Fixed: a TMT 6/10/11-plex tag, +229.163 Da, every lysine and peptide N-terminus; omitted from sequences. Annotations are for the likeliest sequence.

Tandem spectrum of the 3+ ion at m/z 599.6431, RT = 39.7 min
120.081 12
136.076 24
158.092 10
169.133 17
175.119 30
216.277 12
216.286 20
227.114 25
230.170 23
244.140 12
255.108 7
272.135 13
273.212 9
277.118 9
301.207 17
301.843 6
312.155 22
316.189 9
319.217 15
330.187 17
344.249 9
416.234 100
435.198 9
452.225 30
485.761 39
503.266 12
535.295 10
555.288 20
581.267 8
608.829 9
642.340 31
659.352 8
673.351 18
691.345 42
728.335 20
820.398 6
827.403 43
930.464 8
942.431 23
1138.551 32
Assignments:
m/z 175.119: y1 +R
m/z 452.225: y3 +YN
m/z 581.267: y4 +E
m/z 728.335: y5 +F
m/z 827.403: y6 +V
m/z 942.431: y7 +D
m/z 1138.551: y9 +PV
m/z 691.345: y11(2+) +SR
m/z 301.207: b1 +A
m/z 416.234: b2 +N(deam)
m/z 503.266: b3 +S
m/z 330.187: b4(2+) +R
m/z 485.761: b7(2+) +PVD
m/z 535.295: b8(2+) +V
m/z 608.829: b9(2+) +F
m/z 673.351: b10(2+) +E
m/z 158.092: y1-NH3
m/z 272.135: y2-NH3
m/z 435.198: y3-NH3
m/z 642.340: b4-NH3
m/z 273.212: a1
m/z 244.140: internal-SR
m/z 277.118: internal-FE
m/z 312.155: internal-PVD
m/z 120.081: immonium F
m/z 136.076: immonium Y
m/z 230.170: whole tag
Best hit: AN(deam)SRPVDVFEYNR
ID confidence: secure, 99%
Modified residues: deamidation on N2 | Molecular formula: C76[13C]4H122N21[15N]O25 | Calculated monoisotopic mass: 1795.9056 Da | Intensity explained: 79% | Backbone bonds with an ion: 10 of 12 | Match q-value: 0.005 | Precursor neutral mass: 1795.907 Da | Order not fixed by the main ion series: P5-V6, Y11-N12

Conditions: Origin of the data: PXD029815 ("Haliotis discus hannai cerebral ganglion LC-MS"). Sample from Haliotis discus hannai. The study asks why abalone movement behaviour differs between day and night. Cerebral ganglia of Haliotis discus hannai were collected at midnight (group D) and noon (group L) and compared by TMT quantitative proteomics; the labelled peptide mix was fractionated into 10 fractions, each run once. Recorded for this sample: run type: fraction series; material: cerebral ganglion; time of day: 00:00 (group D) and 12:00 (group L) mixed in TMT set. Digest: trypsin. Spectra from LTQ FT, fragmentation method HCD.